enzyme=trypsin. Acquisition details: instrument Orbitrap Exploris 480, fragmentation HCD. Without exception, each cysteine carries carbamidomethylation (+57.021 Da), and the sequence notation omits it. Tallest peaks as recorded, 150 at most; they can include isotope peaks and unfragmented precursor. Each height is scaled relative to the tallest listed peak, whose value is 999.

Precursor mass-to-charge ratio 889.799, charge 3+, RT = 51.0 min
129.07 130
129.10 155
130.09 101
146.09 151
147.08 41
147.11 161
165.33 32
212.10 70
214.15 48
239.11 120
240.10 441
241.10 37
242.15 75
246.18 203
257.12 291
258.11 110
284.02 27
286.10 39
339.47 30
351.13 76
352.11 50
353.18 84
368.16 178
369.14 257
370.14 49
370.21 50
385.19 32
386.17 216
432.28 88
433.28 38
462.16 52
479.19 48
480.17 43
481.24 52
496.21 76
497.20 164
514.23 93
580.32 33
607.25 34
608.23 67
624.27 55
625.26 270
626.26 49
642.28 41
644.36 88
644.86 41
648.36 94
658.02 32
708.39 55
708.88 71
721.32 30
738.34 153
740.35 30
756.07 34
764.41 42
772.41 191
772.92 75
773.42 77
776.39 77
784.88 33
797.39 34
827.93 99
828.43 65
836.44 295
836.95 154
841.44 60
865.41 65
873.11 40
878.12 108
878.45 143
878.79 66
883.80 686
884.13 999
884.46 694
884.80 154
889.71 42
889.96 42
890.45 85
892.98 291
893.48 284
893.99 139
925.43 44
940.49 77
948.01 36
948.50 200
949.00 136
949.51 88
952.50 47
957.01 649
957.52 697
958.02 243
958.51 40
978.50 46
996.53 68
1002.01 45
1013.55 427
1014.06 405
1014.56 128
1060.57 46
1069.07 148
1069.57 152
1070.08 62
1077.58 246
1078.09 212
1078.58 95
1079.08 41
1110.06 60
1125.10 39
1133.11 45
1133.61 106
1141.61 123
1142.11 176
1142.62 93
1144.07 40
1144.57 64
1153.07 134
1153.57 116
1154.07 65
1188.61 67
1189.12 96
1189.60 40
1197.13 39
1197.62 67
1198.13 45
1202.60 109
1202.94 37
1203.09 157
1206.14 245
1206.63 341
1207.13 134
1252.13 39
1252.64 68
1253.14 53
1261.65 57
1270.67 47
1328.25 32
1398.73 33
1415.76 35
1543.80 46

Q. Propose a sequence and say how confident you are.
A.
1. QQEQQIQLQQQQQRQVSESVVK, very strong

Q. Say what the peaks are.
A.
  147.11 y1
  246.18 y2
  432.28 y4
  648.36 y6
  580.32 y10^2
  644.36 y11^2
  1415.76 y12
  708.39 y12^2
  772.41 y13^2
  836.44 y14^2
  892.98 y15^2
  957.01 y16^2
  1013.55 y17^2
  1077.58 y18^2
  1141.61 y19^2
  1206.14 y20^2
  257.12 b2
  386.17 b3
  514.23 b4
  642.28 b5
  1252.64 b10
  129.10 y1-H2O
  130.09 y1-NH3
  1270.67 y11-NH3
  1398.73 y12-NH3
  827.93 y14-NH3^2
  948.01 y16-H2O^2
  948.50 y16-NH3^2
  1069.07 y18-NH3^2
  1133.11 y19-NH3^2
  1197.13 y20-H2O^2
  1197.62 y20-NH3^2
  1261.65 y21-NH3^2
  239.11 b2-H2O
  240.10 b2-NH3
  368.16 b3-H2O
  369.14 b3-NH3
  496.21 b4-H2O
  497.20 b4-NH3
  624.27 b5-H2O
  625.26 b5-NH3
  738.34 b6-NH3
  865.41 b7-H2O
  978.50 b8-H2O
  1002.01 b16-NH3^2
  1153.07 b19-H2O^2
  1202.60 b20-H2O^2
  1252.13 b21-H2O^2
  883.80 precursor-H2O^3
  214.15 QI-CO internal
  242.15 QI internal
  258.11 QE internal
  370.21 QQI internal
  385.19 QQQ internal
  241.10 b2-NH3 isotope
  370.14 b3-NH3 isotope
  433.28 y4 isotope
  626.26 b5-NH3 isotope
  644.86 y11^2 isotope
  772.92 y13^2 isotope
  773.42 y13^2 2nd isotope
  828.43 y14-NH3^2 isotope
  836.95 y14^2 isotope
  884.13 precursor-H2O^3 isotope
  884.46 precursor-H2O^3 2nd isotope
  884.80 precursor-H2O^3 3rd isotope
  893.48 y15^2 isotope
  893.99 y15^2 2nd isotope
  949.00 y16-NH3^2 isotope
  949.51 y16-NH3^2 2nd isotope
  957.52 y16^2 isotope
  958.02 y16^2 2nd isotope
  958.51 y16^2 3rd isotope
  1014.06 y17^2 isotope
  1014.56 y17^2 2nd isotope
  1069.57 y18-NH3^2 isotope
  1078.09 y18^2 isotope
  1078.58 y18^2 2nd isotope
  1079.08 y18^2 3rd isotope
  1133.61 y19-NH3^2 isotope
  1142.11 y19^2 isotope
  1142.62 y19^2 2nd isotope
  1153.57 b19-H2O^2 isotope
  1154.07 b19-H2O^2 2nd isotope
  1198.13 y20-NH3^2 isotope

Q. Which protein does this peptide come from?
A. LOW QUALITY PROTEIN: GRB10-interacting GYF protein 2-like (LOC113495531, A0A7E5VP23), residues 1299 to 1320 (shared; other genes: 1).